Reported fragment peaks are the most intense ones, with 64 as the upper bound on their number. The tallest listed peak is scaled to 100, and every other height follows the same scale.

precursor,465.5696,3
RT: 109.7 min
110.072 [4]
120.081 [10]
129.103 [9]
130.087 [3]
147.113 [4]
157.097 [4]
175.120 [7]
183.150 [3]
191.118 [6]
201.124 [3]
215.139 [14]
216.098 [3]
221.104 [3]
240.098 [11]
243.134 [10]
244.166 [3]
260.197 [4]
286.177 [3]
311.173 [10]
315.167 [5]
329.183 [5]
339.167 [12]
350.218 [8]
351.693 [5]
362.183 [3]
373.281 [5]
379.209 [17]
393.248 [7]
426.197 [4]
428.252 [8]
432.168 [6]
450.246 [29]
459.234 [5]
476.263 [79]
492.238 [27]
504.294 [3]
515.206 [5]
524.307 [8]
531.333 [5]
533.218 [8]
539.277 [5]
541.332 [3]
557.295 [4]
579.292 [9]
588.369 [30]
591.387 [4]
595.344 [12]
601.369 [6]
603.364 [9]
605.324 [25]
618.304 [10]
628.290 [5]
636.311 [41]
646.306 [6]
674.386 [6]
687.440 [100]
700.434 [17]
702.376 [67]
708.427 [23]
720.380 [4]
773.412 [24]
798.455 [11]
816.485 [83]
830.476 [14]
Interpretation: MYHTLLGEAGFR
Reliability: almost certain
Competing matches: nothing close
Calculated monoisotopic mass: 1393.6813 Da
Precursor error: +4.1 ppm
Share of listed intensity explained: 18%
Backbone bonds with an ion: 8 of 11
Stretches of unproven order: M1-H3, G10-F11
Explained peaks: 110.072 imm H, 120.081 imm F, 175.120 y1, 362.183 y3-NH3, 379.209 y3, 432.168 b3, 450.246 y4, 515.206 b4-H2O, 533.218 b4, 579.292 y5, 618.304 y6-H2O, 628.290 b5-H2O, 636.311 y6, 646.306 b5

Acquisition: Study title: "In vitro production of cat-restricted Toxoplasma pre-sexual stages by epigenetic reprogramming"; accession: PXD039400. Organisms in this study: Homo sapiens and Toxoplasma gondii RH. The sample: strain: RH AP2XII-1 mAID / AP2XI-2 mAID; material: infected human foreskin fibroblast cells; genotype: AP2XII-1 and AP2XI-2 conditional double knockdown (auxin-inducible degron); treatment: indole-3-acetic acid (AP2 depletion); time: 48 h; medium: DMEM with 10% fetal bovine serum. The protease used was trypsin. Tandem mass spectra were obtained on Q Exactive HF.